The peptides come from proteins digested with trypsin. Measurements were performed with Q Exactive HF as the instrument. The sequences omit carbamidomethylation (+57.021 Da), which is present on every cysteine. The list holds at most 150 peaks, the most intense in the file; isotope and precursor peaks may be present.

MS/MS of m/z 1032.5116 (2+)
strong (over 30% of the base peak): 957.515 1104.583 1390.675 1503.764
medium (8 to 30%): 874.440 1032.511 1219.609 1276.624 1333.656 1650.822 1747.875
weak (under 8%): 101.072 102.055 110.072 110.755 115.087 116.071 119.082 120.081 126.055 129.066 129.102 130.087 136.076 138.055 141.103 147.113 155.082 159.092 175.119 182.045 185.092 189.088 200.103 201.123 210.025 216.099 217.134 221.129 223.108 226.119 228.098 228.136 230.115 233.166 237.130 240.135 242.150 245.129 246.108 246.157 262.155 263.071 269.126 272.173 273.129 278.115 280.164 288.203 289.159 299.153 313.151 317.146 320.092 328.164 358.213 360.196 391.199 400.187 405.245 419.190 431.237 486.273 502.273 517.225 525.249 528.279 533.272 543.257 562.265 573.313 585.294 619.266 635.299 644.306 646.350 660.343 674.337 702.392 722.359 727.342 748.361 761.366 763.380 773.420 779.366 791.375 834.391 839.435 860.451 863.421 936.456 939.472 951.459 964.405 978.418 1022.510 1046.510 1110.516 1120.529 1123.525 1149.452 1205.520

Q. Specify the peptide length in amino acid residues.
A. Peptide length = 22 residues.

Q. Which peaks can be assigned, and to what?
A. y1 175.119, y2 246.157, y3 360.196, y4 431.237, y5 502.273, y6 573.313, y7 660.343, y8 773.420, y9 860.451, y10 957.515, y11 1104.583, y12 1219.609, y13 1276.624, y14 1333.656, y15 1390.675, y16 1503.764, y17 1650.822, y18 1747.875, y18^2+ 874.440, b2 189.088, b3 246.108, b4 317.146, b3-H2O 228.098, b6-H2O 543.257, parent^2+ 1032.511, internal-GA-CO 101.072, internal-GA 129.066, internal-PS 185.092, internal-SL 201.123, internal-SGA 216.099, internal-PF-CO 217.134, internal-GAP 226.119, internal-LGG 228.136, internal-SAA 230.115, internal-PF 245.129, internal-SGAP 313.151, internal-AAAN 328.164, internal-PFL 358.213, F immonium 120.081

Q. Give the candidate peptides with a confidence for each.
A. TSGAPFLGGGDFPSLSAAANAR (0.99)

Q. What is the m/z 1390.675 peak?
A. m/z 1390.675 is labelled y15, which refers to the last 15 residues (GGGDFPSLSAAANAR), charge 1+.

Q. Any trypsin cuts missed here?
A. It has none.

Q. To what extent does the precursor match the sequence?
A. m/z calculated: 1032.5109. Resulting error: +0.7 ppm.